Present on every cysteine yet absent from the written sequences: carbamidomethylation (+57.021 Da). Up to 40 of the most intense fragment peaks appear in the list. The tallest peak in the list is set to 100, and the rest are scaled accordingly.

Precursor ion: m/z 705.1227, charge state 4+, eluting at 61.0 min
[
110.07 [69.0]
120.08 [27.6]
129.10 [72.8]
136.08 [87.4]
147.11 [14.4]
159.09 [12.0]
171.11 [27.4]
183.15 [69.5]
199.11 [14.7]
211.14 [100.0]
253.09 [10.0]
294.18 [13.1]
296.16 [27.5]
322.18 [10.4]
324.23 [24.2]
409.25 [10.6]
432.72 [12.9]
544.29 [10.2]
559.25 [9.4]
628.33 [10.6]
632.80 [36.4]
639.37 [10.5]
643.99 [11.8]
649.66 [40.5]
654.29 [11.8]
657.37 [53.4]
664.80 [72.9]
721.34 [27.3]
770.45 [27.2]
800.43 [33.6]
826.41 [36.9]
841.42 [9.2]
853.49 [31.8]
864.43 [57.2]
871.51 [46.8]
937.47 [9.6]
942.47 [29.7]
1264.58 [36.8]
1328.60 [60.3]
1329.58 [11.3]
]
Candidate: KAGWTIITPPTPIIPDDHPLWM[Oxidation]SSK 0.90
Mods: oxidation on M22
Theoretical neutral mass: 2816.4571 Da
Precursor mass error: +1.6 ppm
Share of listed intensity explained: 81%
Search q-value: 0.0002
Source protein: Glycine amidinotransferase, mitochondrial (GATM, P50440)
Protein's organism: Homo sapiens
Observed mass: 2816.462 Da
Order taken from the database: K1-T5, P9-T11, P12-I13, P15-H18, P19-L20, W21-S24
Assignments: H immonium = 110.07, b3-18^2+ = 120.08, y1-18 = 129.10, y1 = 147.11, W immonium = 159.09, internal TP-28 = 171.11, internal PI-28 = 183.15, internal TP = 199.11, internal PI = 211.14, internal DH = 253.09, internal TPP = 296.16, internal PII = 324.23, internal ITPP = 409.25, y7^2+ = 432.72, b5 = 544.29, y11-64^2+ = 632.80, b6-18 = 639.37, y17^3+ = 649.66, y5 = 654.29, b6 = 657.37, y11^2+ = 664.80, y12^2+ = 721.34, b7 = 770.45, y7-64 = 800.43, y14^2+ = 826.41, b8-18 = 853.49, y7 = 864.43, b8 = 871.51, y11 = 1328.60

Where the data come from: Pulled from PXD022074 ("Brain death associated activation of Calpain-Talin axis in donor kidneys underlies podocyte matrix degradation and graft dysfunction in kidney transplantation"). Organism: Homo sapiens. Experimental condition: run type: fraction series; material: kidney cortex biopsy, pooled; fraction: gel slice 15. The proteins had been digested by trypsin. Mass spectrometer used: Q Exactive HF.